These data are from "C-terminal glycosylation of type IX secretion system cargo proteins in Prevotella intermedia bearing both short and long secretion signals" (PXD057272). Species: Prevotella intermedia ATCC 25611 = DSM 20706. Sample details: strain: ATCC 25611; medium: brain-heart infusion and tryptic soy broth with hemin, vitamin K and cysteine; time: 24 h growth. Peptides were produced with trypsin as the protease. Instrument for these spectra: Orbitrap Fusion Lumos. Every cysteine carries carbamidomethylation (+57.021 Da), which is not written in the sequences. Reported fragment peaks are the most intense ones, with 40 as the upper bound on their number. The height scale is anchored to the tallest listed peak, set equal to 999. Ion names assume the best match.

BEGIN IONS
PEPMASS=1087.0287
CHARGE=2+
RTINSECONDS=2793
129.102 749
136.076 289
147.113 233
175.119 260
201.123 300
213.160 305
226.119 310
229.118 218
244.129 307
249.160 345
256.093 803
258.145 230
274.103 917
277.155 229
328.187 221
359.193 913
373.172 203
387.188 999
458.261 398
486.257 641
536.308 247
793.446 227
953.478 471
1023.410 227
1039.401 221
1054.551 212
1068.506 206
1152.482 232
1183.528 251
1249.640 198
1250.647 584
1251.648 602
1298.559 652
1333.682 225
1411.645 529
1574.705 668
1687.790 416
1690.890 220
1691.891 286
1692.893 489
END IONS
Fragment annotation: b4 = 387.188, b3 = 274.103, a4 = 359.193, b3-H2O = 256.093, y1-H2O = 129.102, y12 = 1574.705, y10 = 1298.559, b5 = 486.257, y11 = 1411.645, y7 = 953.478, y13 = 1687.790, a5 = 458.261, int LY-CO = 249.160, int IV = 213.160, int DI-CO = 201.123, immonium Y = 136.076, y9 = 1183.528, y4 = 536.308, y1 = 147.113, y2-H2O = 258.145, int LY = 277.155, y6 = 793.446, int DIV = 328.187, int DI = 229.118, y8 = 1068.506
Proposed peptide: GTDIVLYIDDDCKEFLEK
Est. probability: 90%
Chemical formula: C96H149N21O34S
Bonds covered: 12 of 17
Measured neutral mass: 2172.043 Da
Stretches of unproven order: G1-D3, K13-E14, F15-E17